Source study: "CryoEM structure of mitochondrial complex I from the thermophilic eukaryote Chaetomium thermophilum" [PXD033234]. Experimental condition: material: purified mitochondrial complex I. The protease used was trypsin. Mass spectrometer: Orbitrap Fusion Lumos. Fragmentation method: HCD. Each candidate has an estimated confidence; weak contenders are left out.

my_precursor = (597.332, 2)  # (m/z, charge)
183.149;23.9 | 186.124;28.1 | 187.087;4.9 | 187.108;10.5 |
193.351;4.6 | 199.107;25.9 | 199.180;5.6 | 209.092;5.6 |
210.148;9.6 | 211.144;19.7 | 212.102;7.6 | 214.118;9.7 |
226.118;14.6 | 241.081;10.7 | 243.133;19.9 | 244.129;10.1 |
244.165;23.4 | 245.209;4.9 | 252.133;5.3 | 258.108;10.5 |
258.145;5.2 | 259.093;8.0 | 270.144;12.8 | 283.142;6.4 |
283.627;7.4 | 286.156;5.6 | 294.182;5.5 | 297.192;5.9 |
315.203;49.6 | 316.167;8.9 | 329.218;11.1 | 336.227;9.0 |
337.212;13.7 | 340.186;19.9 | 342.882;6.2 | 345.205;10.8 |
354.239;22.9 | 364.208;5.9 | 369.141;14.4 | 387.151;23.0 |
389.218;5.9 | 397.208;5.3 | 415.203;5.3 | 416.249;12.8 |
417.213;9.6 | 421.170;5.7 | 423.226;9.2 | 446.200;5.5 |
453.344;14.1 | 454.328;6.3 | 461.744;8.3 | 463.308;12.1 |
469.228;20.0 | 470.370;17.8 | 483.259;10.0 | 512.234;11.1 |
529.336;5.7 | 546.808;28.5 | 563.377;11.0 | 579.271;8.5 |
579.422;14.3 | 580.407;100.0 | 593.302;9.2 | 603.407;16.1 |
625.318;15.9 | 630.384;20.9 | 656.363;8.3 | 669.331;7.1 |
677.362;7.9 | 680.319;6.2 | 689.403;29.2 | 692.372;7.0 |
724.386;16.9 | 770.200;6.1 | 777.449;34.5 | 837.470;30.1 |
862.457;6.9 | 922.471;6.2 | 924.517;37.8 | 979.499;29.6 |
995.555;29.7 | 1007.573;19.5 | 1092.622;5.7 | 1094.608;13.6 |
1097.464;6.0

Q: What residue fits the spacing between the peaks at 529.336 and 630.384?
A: The spacing of 101.048 matches threonine (T), whose residue mass is 101.048.

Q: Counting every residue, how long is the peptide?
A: Its length is 11 residues.

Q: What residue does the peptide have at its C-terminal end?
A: K (lysine).

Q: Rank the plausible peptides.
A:
#1 TPAFFTLTPAK: 0.99

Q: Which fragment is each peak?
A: b2 199.107; b3-H2O 252.133; b3 270.144; y3-H2O 297.192; y3 315.203; internal PAF 316.167; a4 389.218; y4 416.249; b4 417.213; y5 529.336; y10++ 546.808; y6 630.384; internal PAFFTL 677.362; y7 777.449; y8 924.517; y9 995.555

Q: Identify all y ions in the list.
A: y3, y4, y5, y6, y7, y8, y9 and y10.

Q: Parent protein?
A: C2H2-type domain-containing protein (CTHT_0050780, G0SD46, Chaetomium thermophilum), residues 291 to 301.

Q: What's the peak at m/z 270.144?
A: The ion observed at m/z 270.144 is b3. It represents the first 3 residues (TPA), charge 1+.

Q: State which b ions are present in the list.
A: b2, b3 and b4.